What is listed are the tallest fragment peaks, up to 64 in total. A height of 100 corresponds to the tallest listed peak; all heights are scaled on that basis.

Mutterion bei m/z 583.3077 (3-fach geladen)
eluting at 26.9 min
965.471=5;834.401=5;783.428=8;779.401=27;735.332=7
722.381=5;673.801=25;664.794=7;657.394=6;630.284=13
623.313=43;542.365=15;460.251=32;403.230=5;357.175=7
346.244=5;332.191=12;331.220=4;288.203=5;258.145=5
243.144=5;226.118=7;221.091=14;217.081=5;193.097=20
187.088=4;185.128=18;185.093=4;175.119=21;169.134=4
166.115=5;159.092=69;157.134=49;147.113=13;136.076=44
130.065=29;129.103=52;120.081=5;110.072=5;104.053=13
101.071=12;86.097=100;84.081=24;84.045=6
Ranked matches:
1. AINKPSATWGVYGAGQK - high
Elemental formula: C79H122N22O23
Share of listed intensity explained: 75%
Backbone bonds with an ion: 9 of 16
Protein: CBM-cenC domain-containing protein (CCNA_01604, A0A0H3C9V4)
Protein's organism: Caulobacter vibrioides
Precursor neutral mass: 1746.901 Da
Residues the ladder does not order: A1-I2, N3-T8, G15-Q16
Peak annotations:
mz,ion
147.113,y1 +K
332.191,y3 +GQ
403.230,y4 +A
460.251,y5 +G
623.313,y6 +Y
722.381,y7 +V
779.401,y8 +G
965.471,y9 +W
185.128,b2 +AI
783.428,b8
129.103,y1-H2O
258.145,y2-NH3
157.134,a2
185.093,internal-PS
193.097,internal-YG-CO
221.091,internal-YG
243.144,internal-NK
357.175,internal-PSAT
84.045,immonium Q-NH3
84.081,immonium K-NH3
86.097,immonium L/I
101.071,immonium Q
136.076,immonium Y
159.092,immonium W

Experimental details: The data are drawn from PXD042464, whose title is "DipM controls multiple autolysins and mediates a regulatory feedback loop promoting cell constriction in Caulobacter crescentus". Species: Caulobacter vibrioides. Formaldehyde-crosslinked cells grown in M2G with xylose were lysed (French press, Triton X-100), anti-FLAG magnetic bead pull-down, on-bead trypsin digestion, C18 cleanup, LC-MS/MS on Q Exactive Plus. The sample: strain: NA1000 derivative; material: cells; extract: anti-FLAG co-immunoprecipitation after formaldehyde crosslinking. The proteins were cleaved with trypsin. The peptide ions were fragmented by HCD; the mass spectrometer was Q Exactive Plus.